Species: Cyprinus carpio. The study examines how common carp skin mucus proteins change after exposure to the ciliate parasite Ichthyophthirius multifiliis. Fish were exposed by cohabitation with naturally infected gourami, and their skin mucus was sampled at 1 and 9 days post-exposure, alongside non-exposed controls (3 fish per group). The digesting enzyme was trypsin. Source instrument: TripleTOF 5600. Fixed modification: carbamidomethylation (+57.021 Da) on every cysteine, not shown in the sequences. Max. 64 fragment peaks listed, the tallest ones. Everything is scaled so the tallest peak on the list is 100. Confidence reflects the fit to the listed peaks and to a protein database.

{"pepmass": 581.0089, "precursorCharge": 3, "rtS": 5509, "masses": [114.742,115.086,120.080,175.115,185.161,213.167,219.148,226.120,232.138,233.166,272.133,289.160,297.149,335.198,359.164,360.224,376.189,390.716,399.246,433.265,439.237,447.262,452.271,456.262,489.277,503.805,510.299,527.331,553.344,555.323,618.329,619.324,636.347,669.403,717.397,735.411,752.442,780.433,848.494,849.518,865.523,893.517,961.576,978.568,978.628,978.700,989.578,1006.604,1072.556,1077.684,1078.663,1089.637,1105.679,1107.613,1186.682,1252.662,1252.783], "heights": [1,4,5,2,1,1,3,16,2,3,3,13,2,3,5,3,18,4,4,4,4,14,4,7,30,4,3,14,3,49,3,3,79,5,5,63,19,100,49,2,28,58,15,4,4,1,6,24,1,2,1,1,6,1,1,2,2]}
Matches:
#1 RLEGVPQILVFLSGGR, firm
Modified residues: none
Precursor mass error: +0.1 ppm
Intensity explained: 91%
Bond coverage: 11 of 15
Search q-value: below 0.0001
Neutral mass: 1740.005 Da
Residues the ladder does not order: R1-G4, G15-R16
Annotation:
| m/z | ion |
|---|---|
| 120.080 | imm(F) |
| 226.120 | internal PQ |
| 232.138 | y2 |
| 272.133 | y3-NH3 |
| 289.160 | y3 |
| 359.164 | y4-NH3 |
| 360.224 | internal LVF |
| 376.189 | y4 |
| 390.716 | b7^2+ |
| 439.237 | b4-NH3 |
| 447.262 | b8^2+ |
| 456.262 | b4 |
| 489.277 | y5 |
| 503.805 | b9^2+ |
| 527.331 | a5 |
| 553.344 | b10^2+ |
| 555.323 | b5 |
| 618.329 | y6-H2O |
| 619.324 | y6-NH3 |
| 636.347 | y6 |
| 717.397 | y7-H2O |
| 735.411 | y7 |
| 752.442 | a7 |
| 780.433 | b7 |
| 848.494 | y8 |
| 865.523 | a8 |
| 893.517 | b8 |
| 961.576 | y9 |
| 989.578 | b9-NH3 |
| 1006.604 | b9 |
| 1089.637 | y10 |
| 1105.679 | b10 |
| 1186.682 | y11 |